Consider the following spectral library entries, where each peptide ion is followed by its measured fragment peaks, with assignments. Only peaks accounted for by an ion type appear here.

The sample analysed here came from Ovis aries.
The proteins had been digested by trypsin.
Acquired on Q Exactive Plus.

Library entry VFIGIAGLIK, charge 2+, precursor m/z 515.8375
(72.081 682) "V immonium"; (84.081 59) "K-NH3 immonium"; (86.097 636) "L/I immonium"; (120.081 986) "F immonium"; (129.102 85) "y1-H2O"; (130.086 55) "y1-NH3"
(143.117 32) "int IG-CO"; (147.113 122) "y1"; (171.113 43) "int IG"; (219.149 1000) "a2"; (233.165 150) "int FI-CO"; (242.149 132) "int GIA"
(247.144 455) "b2"; (260.197 140) "y2"; (261.160 32) "int FI"; (284.197 47) "int IGI"; (299.171 139) "int GIAG"; (318.180 30) "int FIG"
(355.234 79) "int IGIA"; (373.280 54) "y3"; (430.302 177) "y4"; (501.339 184) "y5"; (614.422 65) "y6"; (671.444 520) "y7"
(784.528 314) "y8"; (931.595 51) "y9"
P(correct): 0.99

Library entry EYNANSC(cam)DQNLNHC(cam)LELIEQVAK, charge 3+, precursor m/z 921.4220
(200.139 128) "y2-H2O"; (218.150 358) "y2"; (243.133 99) "int LE"; (244.093 185) "int DQ"; (258.108 121) "int EQ"; (265.118 852) "a2"
(275.102 335) "b2-H2O"; (278.113 118) "int YN"; (293.114 228) "b2"; (317.218 210) "y3"; (339.166 142) "int EQV-H2O"; (357.177 160) "int EQV"
(371.192 111) "int IEQ"; (389.145 1000) "b3-H2O"; (407.156 220) "b3"; (445.277 229) "y4"; (460.181 228) "b4-H2O"; (574.319 402) "y5"
(687.404 223) "y6"; (800.486 227) "y7"; (896.457 129) "y15-NH3 2+"; (929.530 189) "y8"; (962.482 120) "y16 2+"; (1042.609 133) "y9"
(1086.017 132) "y18 2+"; (1143.036 137) "y19 2+"; (1202.646 295) "y10"; (1339.714 231) "y11"; (1453.748 207) "y12"
P(correct): 0.99

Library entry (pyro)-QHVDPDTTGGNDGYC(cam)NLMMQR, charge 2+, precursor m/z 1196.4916
(175.119 175) "y1"; (221.103 283) "a2"; (249.098 994) "b2"; (303.177 100) "y2"; (320.171 76) "a3"; (348.166 290) "b3"
(434.217 169) "y3"; (463.193 1000) "b4"; (565.259 199) "y4"; (675.273 175) "b6"; (678.342 86) "y5"; (758.302 113) "y13 2+"
(792.386 92) "y6"; (952.418 171) "y7"; (1172.498 576) "y9"; (1287.518 111) "y10"; (1401.572 85) "y11"; (1458.583 118) "y12"
(1515.613 385) "y13"; (1616.656 254) "y14"; (1717.706 277) "y15"; (1929.798 579) "y17"; (2044.819 97) "y18"
P(correct): 0.99

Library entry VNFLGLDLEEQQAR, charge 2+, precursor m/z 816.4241
(120.081 670) "F immonium"; (175.119 224) "y1"; (197.092 118) "b2-NH3"; (214.118 779) "b2"; (215.139 180) "int LE-CO"; (243.133 267) "int LE"
(318.180 111) "int FLG"; (361.187 365) "b3"; (502.276 152) "y4"; (631.315 212) "y5"; (760.356 248) "y6"; (873.442 443) "y7"
(988.468 441) "y8"; (1101.562 221) "y9"; (1158.574 1000) "y10"; (1271.653 302) "y11"; (1418.730 114) "y12"
P(correct): 0.99

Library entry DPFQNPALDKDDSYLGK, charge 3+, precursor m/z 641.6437
(136.076 654) "Y immonium"; (147.113 367) "y1"; (169.097 297) "int PA"; (185.092 955) "a2"; (204.134 1000) "y2"; (212.102 212) "int NP"
(213.087 625) "b2"; (217.135 388) "int PF-CO"; (243.108 197) "int QN"; (245.129 359) "int PF"; (276.133 316) "int FQ"; (317.219 446) "y3"
(360.154 254) "b3"; (397.209 232) "int PALD"; (487.231 224) "int PFQN"; (567.312 352) "y5"; (602.254 339) "b5"; (661.335 596) "y12 2+"
(797.365 496) "y7"; (925.467 359) "y8"; (1040.487 636) "y9"; (1153.581 388) "y10"; (1321.665 513) "y12"
P(correct): 0.99

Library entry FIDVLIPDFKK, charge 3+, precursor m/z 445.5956
(120.081 1000) "F immonium"; (129.102 506) "y1-H2O"; (130.086 48) "y1-NH3"; (147.113 51) "y1"; (187.107 243) "int DV-CO"; (213.087 251) "int PD"
(215.102 174) "int DV"; (233.164 315) "a2"; (261.159 176) "b2"; (275.207 111) "y2"; (276.171 141) "int FK"; (317.681 86) "y5 2+"
(328.185 234) "int IDV"; (360.156 133) "int PDF"; (376.186 408) "b3"; (422.276 161) "y3"; (475.254 142) "b4"; (488.249 113) "int PDFK"
(537.302 109) "y4"; (634.355 503) "y5"
P(correct): 0.99